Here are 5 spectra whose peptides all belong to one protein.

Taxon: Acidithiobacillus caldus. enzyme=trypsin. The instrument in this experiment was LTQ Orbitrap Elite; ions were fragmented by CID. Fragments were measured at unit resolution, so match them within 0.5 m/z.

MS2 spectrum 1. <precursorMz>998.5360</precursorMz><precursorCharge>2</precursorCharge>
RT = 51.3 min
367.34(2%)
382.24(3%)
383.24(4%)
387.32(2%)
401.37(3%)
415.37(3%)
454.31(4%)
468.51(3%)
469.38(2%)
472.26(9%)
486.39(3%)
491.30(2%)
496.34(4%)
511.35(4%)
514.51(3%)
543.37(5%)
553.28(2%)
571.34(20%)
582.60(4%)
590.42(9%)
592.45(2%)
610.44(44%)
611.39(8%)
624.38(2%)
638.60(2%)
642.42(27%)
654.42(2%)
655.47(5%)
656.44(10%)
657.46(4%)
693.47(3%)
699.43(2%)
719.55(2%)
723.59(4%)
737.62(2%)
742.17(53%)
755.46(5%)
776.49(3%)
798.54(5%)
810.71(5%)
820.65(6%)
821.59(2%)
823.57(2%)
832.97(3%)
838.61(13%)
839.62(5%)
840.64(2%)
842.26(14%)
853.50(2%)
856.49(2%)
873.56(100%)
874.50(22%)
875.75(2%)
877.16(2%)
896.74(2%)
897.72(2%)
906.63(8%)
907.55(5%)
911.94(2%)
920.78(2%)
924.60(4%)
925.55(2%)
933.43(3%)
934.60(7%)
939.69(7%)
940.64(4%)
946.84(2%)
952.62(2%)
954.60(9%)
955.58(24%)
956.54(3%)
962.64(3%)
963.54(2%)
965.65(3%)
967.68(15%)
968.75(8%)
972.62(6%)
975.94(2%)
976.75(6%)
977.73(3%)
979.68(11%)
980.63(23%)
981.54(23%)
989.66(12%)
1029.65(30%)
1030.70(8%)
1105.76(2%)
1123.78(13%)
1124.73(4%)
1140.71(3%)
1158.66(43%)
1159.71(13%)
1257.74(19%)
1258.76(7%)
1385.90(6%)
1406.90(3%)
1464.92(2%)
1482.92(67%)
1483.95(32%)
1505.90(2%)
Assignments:
491.30 y4+
590.42 y5+ +V
719.55 y6+ +E
776.49 y7+ +G
873.56 y8+ +P
972.62 y9+ +V
1029.65 y10+ +G
1158.66 y11+ +E
1257.74 y12+ +V
1385.90 y13+ +K
693.47 y13++
1482.92 y14+ +P
742.17 y14++
798.54 y15++ +L
842.26 y16++ +S
906.63 y17++ +E
401.37 b4+
514.51 b5+ +L
838.61 b8+ +PKV
967.68 b9+ +E
1123.78 b11+ +GV
1406.90 b14+ +PGE
1505.90 b15+ +V
856.49 y8-NH3+
954.60 y9-H2O+
955.58 y9-NH3+
1140.71 y11-H2O+
1464.92 y14-H2O+
383.24 b4-H2O+
496.34 b5-H2O+
820.65 b8-H2O+
1105.76 b11-H2O+
486.39 a5+
810.71 a8+
939.69 a9+
989.66 parent-H2O++
839.62 b8+ iso1
874.50 y8+ iso1
956.54 y9-NH3+ iso1
968.75 b9+ iso1
1030.70 y10+ iso1
1124.73 b11+ iso1
1159.71 y11+ iso1
1258.76 y12+ iso1
1483.95 y14+ iso1
Leading candidate: ALESLPKVEGVPGEVQMGR
Est. probability: 0.99

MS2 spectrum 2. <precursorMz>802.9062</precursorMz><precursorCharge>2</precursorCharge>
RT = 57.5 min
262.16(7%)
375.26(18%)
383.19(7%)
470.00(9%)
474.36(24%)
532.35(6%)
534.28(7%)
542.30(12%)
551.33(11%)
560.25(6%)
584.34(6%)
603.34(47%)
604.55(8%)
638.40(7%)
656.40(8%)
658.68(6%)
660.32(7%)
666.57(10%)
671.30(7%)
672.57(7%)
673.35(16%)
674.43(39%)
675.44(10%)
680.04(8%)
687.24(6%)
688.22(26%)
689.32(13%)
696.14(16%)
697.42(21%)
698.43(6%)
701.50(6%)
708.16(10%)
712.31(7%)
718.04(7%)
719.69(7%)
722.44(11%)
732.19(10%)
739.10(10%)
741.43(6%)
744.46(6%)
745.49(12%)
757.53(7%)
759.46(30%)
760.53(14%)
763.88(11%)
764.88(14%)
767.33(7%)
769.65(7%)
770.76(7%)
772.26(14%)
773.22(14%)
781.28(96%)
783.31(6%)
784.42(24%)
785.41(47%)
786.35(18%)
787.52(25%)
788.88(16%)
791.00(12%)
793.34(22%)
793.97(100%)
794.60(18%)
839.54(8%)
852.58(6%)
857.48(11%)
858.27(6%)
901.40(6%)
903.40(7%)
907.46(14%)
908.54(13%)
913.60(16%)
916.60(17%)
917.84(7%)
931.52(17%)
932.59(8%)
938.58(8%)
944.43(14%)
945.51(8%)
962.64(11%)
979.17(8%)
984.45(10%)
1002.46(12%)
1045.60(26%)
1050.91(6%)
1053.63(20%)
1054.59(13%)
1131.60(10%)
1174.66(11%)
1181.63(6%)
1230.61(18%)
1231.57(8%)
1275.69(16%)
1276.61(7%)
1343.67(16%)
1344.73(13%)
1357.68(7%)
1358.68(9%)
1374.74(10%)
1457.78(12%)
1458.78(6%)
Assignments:
262.16 y2+ +SR
375.26 y3+ +I
474.36 y4+ +V
603.34 y5+ +E
674.43 y6+ +A
787.52 y7+ +I
916.60 y8+ +E
1045.60 y9+ +E
1174.66 y10+ +E
1275.69 y11+ +T
638.40 y11++
1374.74 y12+ +V
560.25 b5+
689.32 b6+ +E
931.52 b8+ +EI
1002.46 b9+ +A
1131.60 b10+ +E
1230.61 b11+ +V
1343.67 b12+ +I
656.40 y6-H2O+
1357.68 y12-NH3+
542.30 b5-H2O+
671.30 b6-H2O+
984.45 b9-H2O+
532.35 a5+
903.40 a8+
793.97 parent-H2O++
675.44 y6+ iso1
932.59 b8+ iso1
1231.57 b11+ iso1
1276.61 y11+ iso1
1344.73 b12+ iso1
Leading candidate: TEVTEEEIAEVISR
Est. probability: 0.99

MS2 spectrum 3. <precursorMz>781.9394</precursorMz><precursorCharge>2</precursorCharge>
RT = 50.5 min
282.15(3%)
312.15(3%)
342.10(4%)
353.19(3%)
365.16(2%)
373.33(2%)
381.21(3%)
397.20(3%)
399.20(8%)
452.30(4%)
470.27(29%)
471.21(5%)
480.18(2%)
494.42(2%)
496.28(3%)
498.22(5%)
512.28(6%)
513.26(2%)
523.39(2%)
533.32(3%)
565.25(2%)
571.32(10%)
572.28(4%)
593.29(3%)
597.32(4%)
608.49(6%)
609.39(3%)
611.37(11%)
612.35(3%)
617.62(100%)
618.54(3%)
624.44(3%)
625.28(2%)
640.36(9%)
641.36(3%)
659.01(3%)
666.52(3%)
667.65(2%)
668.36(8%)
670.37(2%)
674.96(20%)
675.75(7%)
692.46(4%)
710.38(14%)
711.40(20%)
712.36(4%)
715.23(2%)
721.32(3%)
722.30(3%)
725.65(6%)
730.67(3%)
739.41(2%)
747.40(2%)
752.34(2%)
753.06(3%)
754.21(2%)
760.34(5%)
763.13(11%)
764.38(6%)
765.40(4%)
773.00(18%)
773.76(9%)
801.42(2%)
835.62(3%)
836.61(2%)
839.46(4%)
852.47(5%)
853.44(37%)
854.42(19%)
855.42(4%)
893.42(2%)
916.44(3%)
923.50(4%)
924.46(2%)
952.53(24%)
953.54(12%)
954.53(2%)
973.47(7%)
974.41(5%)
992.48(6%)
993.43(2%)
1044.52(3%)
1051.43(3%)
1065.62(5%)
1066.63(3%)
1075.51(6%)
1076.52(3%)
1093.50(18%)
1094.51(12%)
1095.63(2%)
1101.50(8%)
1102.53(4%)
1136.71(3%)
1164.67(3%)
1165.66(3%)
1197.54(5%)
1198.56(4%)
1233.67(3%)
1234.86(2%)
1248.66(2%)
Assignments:
399.20 y3+ +SHR
512.28 y4+ +L
640.36 y5+ +Q
711.40 y6+ +A
853.44 y8+ +AA
952.53 y9+ +V
1065.62 y10+ +L
617.62 y12++ +PA
674.96 y13++ +D
498.22 b5+
611.37 b6+ +L
710.38 b7+ +V
852.47 b9+ +AA
923.50 b10+ +A
1164.67 b12+ +QL
381.21 y3-H2O+
480.18 b5-H2O+
593.29 b6-H2O+
692.46 b7-H2O+
470.27 a5+
773.00 parent-H2O++
513.26 y4+ iso1
612.35 b6+ iso1
641.36 y5+ iso1
712.36 y6+ iso1
854.42 y8+ iso1
924.46 b10+ iso1
953.54 y9+ iso1
1066.63 y10+ iso1
Leading candidate: ITDPALVAAAQLSHR
Est. probability: 0.99

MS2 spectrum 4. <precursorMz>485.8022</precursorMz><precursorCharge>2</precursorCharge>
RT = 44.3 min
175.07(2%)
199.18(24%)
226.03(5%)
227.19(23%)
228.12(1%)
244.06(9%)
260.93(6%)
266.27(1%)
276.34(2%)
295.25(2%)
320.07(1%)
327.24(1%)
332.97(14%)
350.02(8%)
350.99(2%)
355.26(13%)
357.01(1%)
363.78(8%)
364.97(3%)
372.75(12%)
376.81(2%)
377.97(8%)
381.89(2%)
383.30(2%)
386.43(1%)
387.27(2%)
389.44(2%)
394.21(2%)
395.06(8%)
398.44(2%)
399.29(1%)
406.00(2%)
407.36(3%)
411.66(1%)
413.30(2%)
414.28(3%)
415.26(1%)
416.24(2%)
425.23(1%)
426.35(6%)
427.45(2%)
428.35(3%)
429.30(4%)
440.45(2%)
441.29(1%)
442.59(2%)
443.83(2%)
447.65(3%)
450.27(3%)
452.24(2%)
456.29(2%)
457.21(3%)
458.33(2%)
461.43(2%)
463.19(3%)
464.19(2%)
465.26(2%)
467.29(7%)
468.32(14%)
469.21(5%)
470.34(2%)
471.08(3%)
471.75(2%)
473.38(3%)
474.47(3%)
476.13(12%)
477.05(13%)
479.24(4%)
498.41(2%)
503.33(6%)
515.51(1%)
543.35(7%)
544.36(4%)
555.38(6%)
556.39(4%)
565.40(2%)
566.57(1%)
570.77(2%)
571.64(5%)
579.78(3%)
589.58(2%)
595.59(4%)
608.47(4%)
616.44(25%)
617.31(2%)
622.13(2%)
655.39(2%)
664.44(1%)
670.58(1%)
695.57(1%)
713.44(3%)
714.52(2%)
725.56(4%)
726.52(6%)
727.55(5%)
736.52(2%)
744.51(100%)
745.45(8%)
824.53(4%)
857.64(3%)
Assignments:
503.33 y4+
616.44 y5+ +L
744.51 y6+ +Q
372.75 y6++
857.64 y7+ +I
429.30 y7++
227.19 b2+ +LI
355.26 b3+ +Q
468.32 b4+ +L
824.53 b7+ +NIE
726.52 y6-H2O+
363.78 y6-H2O++
450.27 b4-H2O+
565.40 b5-NH3+
199.18 a2+
477.05 parent-H2O++
469.21 b4+ iso1
617.31 y5+ iso1
745.45 y6+ iso1
Leading candidate: LIQLNIEK
Est. probability: 0.99

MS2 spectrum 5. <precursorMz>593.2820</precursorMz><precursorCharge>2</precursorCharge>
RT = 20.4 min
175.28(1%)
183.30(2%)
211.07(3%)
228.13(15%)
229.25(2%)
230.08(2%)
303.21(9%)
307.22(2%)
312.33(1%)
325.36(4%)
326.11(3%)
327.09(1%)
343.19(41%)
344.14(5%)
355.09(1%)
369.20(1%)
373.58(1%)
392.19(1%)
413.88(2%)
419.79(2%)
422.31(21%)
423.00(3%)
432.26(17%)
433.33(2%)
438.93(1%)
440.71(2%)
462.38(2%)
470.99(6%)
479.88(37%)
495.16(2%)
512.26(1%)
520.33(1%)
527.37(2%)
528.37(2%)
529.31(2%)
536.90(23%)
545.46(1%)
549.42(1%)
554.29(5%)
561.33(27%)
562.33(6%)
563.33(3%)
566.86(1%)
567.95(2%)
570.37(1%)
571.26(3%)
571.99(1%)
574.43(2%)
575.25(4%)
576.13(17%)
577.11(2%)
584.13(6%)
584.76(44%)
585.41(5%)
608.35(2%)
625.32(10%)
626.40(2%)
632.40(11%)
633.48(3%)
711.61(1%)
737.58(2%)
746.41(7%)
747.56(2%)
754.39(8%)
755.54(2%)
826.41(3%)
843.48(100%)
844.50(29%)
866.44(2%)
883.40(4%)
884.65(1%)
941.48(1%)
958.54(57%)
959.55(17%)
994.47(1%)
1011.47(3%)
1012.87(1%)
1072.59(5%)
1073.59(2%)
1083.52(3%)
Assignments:
303.21 y2+ +QR
432.26 y3+ +E
561.33 y4+ +E
632.40 y5+ +A
746.41 y6+ +N
843.48 y7+ +P
958.54 y8+ +D
479.88 y8++
1072.59 y9+ +N
536.90 y9++
228.13 b2+ +IN
343.19 b3+ +D
554.29 b5+ +PN
625.32 b6+ +A
754.39 b7+ +E
883.40 b8+ +E
1011.47 b9+ +Q
826.41 y7-NH3+
211.07 b2-NH3+
326.11 b3-NH3+
608.35 b6-NH3+
422.31 b4-H2O+ or y7++
584.76 parent-H2O++
433.33 y3+ iso1
562.33 y4+ iso1
626.40 b6+ iso1
633.48 y5+ iso1
747.56 y6+ iso1
755.54 b7+ iso1
844.50 y7+ iso1
959.55 y8+ iso1
1073.59 y9+ iso1
Leading candidate: INDPNAEEQR
Est. probability: 0.99

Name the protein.
Chaperone protein ClpB (clpB, A0A1E7YLA4).

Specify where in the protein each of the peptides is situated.
ALESLPKVEGVPGEVQMGR (67-85), INDPNAEEQR (149-158), ITDPALVAAAQLSHR (365-379), LIQLNIEK (419-426), TEVTEEEIAEVISR (533-546).

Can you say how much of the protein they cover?
Sequence coverage is 8% (66 of 865 residues).